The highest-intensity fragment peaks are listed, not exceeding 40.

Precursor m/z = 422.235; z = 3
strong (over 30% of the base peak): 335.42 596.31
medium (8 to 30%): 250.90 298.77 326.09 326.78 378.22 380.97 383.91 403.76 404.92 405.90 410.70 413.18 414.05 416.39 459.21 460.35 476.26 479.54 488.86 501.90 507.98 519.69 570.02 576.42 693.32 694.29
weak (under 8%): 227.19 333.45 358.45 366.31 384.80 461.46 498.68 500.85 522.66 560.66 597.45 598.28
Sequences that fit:
1) LHETDPLSKPK, probability 0.85
Chemical formula: C56H93N15O18
Share of listed intensity explained: 48%
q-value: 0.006
Observed mass: 1263.683 Da
Fragment annotation:
* 335.42 = y6 2+
* 596.31 = b5
* 459.21 = y4
* 693.32 = b6
* 403.76 = b7 2+
* 507.98 = y9 2+
* 694.29 = b6 isotope
* 576.42 = y10 2+
* 416.39 = p-H2O 3+
* 298.77 = b5 2+
* 227.19 = y2-NH3
* 597.45 = b5 isotope

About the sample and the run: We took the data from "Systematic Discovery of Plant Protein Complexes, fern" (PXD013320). Sample origin: Ceratopteris richardii. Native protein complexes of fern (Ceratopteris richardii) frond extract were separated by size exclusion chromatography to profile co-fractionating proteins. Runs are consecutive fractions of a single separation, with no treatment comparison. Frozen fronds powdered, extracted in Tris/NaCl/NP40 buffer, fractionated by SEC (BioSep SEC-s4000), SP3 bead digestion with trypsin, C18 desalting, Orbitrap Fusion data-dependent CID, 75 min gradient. Sample conditions: run type: fraction series; material: frond extract; extract: native extract, size exclusion chromatography. The digesting enzyme was trypsin. Data acquired on Orbitrap Fusion. Fragment tolerance: 0.5 m/z.